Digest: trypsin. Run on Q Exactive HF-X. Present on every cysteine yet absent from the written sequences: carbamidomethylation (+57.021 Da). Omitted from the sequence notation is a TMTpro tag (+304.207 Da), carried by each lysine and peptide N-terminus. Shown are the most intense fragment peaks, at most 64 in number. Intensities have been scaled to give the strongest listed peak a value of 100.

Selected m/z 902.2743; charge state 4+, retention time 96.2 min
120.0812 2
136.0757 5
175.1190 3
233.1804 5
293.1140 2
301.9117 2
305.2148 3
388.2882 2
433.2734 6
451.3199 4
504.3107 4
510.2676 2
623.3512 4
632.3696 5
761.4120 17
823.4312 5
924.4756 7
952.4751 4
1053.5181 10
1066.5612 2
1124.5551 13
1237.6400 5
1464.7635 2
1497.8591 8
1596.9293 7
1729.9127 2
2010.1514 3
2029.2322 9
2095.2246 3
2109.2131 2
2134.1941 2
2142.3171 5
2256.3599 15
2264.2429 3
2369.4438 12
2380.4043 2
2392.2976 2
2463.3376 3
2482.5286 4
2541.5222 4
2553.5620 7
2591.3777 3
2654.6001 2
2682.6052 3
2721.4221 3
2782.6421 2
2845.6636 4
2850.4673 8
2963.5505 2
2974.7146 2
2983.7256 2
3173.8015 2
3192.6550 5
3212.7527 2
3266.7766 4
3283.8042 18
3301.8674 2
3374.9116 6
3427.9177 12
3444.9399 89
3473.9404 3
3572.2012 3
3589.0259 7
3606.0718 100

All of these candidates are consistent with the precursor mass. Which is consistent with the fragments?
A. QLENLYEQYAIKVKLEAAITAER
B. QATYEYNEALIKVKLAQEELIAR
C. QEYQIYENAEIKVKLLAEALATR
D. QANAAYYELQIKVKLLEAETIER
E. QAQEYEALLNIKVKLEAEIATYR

E

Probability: 99%
What each peak is:
3606.07 → parent
761.41 → b(4)
2256.36 → y(14)
1124.56 → b(7)
2369.44 → y(15)
1053.52 → b(6)
2029.23 → y(12)
1497.86 → y(10)
924.48 → b(5)
2553.56 → y(17)
1596.93 → y(11)
433.27 → b(1)
136.08 → imm Y
1237.64 → b(8)
823.43 → y(7)
632.37 → b(3)
2142.32 → y(13)
2541.52 → b(14)
504.31 → b(2)
623.35 → y(5)
2482.53 → y(16)
2845.66 → y(19)
952.48 → y(8)
305.21 → whole tag
2682.61 → y(18)
175.12 → y(1)
2010.15 → b(12)
2983.73 → b(18)
2109.21 → b(13)
2974.71 → y(20)
1464.76 → b(10)
3173.80 → y(22)
2654.60 → b(15)
510.27 → y(4)